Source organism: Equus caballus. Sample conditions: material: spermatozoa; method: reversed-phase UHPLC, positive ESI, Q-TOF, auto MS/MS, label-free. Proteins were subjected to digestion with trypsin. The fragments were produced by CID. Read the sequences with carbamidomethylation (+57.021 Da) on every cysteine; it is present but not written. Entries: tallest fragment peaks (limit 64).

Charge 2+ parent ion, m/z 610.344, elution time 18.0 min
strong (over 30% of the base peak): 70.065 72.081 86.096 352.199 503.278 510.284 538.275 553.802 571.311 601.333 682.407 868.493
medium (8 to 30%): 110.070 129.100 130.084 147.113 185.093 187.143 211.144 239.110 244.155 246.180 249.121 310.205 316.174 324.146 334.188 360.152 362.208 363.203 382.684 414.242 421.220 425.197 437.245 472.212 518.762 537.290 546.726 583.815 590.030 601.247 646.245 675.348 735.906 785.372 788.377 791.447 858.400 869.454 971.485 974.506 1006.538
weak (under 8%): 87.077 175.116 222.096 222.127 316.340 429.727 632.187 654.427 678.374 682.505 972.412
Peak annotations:
- 86.096: immonium L/I
- 682.407: y6
- 352.199: b3
- 503.278: y8²⁺
- 72.081: immonium V
- 868.493: y7
- 510.284: a4
- 553.802: y9²⁺
- 601.333: parent-H2O²⁺
- 70.065: immonium P
- 538.275: b4
- 324.146: int(HW)
- 974.506: b8
- 110.070: immonium H
- 147.113: y1
- 382.684: b6²⁺
- 537.290: b9²⁺
- 130.084: y1-NH3
- 246.180: y2
- 129.100: y1-H2O
- 334.188: b3-H2O
- 211.144: int(PI)
- 187.143: a2
Sequences that fit: {"ITHWPEPIVK": "99%"}
Formula: C59H90N14O14
Monoisotopic mass: 1218.6761 Da
Share of listed intensity explained: 59%
Bond coverage: 7 of 9
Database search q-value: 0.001
Source protein: Phosphatidylethanolamine binding protein 4 (PEBP4, A0A9L0T910)
Residues: 180-189
Measured neutral mass: 1218.673 Da